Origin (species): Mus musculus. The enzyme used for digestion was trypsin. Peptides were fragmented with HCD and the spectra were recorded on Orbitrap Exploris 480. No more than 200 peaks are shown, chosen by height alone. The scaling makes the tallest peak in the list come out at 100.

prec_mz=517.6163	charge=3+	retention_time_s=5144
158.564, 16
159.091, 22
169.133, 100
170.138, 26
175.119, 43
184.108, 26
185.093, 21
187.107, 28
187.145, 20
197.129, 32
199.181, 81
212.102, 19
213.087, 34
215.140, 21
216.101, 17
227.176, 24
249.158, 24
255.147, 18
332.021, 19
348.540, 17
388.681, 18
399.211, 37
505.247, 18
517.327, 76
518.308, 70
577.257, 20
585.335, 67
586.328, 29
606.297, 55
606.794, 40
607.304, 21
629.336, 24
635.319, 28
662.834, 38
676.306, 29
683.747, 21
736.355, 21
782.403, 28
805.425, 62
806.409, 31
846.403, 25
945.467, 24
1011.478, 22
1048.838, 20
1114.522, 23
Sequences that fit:
#1 LLLPDGHGYPEALR 0.90
Modified residues: none
Cleavages seen: 6 of 13
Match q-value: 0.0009
Taxon: Mus musculus
Residues whose order the peaks leave open: D5-H7, G8-Y9, P10-L13
Fragment assignments:
* 199.18 = a(2)
* 585.34 = y(5)
* 805.43 = y(7)
* 606.30 = y(11)++
* 175.12 = y(1)
* 606.79 = y(11)++ 13C
* 662.83 = y(12)++
* 227.18 = b(2)
* 1114.52 = y(10)